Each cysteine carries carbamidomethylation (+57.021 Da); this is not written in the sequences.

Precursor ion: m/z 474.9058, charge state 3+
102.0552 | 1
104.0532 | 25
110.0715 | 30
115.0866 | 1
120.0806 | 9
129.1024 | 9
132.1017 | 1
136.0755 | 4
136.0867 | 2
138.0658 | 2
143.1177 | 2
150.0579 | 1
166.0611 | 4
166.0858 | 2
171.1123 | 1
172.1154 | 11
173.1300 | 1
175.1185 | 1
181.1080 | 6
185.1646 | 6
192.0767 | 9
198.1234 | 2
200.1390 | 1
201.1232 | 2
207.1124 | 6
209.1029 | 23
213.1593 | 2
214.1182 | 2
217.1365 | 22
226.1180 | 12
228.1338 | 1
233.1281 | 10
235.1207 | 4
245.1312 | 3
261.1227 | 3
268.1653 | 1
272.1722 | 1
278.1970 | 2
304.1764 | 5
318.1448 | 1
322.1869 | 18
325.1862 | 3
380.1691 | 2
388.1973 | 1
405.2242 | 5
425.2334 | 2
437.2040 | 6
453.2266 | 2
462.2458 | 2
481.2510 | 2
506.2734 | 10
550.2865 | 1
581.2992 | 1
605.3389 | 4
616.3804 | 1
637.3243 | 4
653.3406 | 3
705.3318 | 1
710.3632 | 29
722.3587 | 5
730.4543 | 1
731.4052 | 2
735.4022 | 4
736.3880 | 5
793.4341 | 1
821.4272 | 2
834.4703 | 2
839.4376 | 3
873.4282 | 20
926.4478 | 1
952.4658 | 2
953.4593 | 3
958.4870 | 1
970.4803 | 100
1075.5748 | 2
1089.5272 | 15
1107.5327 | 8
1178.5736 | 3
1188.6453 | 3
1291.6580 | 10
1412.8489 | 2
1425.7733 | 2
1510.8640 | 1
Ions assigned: 104.0532 -> imm(M), 110.0715 -> imm(H), 120.0806 -> imm(F), 136.0755 -> imm(Y), 150.0579 -> y1, 181.1080 -> int. AH-CO, 209.1029 -> int. AH, 217.1365 -> a2, 233.1281 -> int. PY-CO, 245.1312 -> b2, 261.1227 -> int. PY, 318.1448 -> int. PYG, 322.1869 -> int. LAH, 388.1973 -> y3-NH3, 405.2242 -> y3, 425.2334 -> a4, 453.2266 -> b4, 462.2458 -> int. GFTR, 506.2734 -> y4, 637.3243 -> b11^2, 653.3406 -> y5, 710.3632 -> y6, 722.3587 -> int. PYGFTR, 873.4282 -> y7, 952.4658 -> y8-H2O, 953.4593 -> y8-NH3, 970.4803 -> y8, 1089.5272 -> y9-H2O, 1107.5327 -> y9, 1178.5736 -> y10, 1291.6580 -> y11
Interpretation: MLAHPYGFTRVM, confident, 99%
PTMs: none; Molecular formula: C65H99N17O15S2; Calculated monoisotopic mass: 1421.6948 Da; Precursor error: +0.5 ppm; Backbone bonds with an ion: 10 of 11; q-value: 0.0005; Order not shown by the fragments: R10-V11

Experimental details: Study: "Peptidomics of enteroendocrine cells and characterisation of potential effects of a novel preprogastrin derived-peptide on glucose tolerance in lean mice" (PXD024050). Material from Mus musculus was analysed. Take into account that no protease digestion was applied to these peptides. Source instrument: Q Exactive.